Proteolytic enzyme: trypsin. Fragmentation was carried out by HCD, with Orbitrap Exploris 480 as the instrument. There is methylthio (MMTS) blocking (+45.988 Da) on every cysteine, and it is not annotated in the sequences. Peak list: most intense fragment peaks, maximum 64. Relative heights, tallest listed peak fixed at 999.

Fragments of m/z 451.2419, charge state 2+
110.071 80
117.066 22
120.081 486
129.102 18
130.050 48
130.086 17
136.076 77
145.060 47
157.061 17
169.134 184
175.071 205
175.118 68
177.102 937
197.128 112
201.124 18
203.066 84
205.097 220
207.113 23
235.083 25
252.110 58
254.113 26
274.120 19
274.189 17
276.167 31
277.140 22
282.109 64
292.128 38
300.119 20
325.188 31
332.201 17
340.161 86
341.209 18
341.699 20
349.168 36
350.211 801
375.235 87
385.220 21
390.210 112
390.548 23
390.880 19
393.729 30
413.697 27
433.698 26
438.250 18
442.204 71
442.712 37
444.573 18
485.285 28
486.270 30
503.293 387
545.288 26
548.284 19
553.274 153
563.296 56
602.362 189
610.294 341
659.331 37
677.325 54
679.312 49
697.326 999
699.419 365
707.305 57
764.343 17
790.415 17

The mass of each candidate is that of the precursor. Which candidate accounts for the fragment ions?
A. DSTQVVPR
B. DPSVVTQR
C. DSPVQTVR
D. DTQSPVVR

Option: C; peptide: DSPVQTVR. Matched b and y ions stand at 5 for A, 5 for B, 10 for C and 3 for D.

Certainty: 0.99
What each peak is:
y1	175.118
y2	274.189
y3	375.235
y4	503.293
y5	602.362
y6	699.419
y6²⁺	350.211
y7²⁺	393.729
b2	203.066
b3	300.119
y4-H2O	485.285
y4-NH3	486.270
y6-H2O²⁺	341.209
y6-NH3²⁺	341.699
b3-H2O	282.109
a2	175.071
internal PVQ	325.188
Likely interfering peptide: GFSGYNTR (2+, m/z 451.21): b2 205.097, y2 276.167, b3 292.128, y3 390.210, y4 553.274, y5 610.294, y6 697.326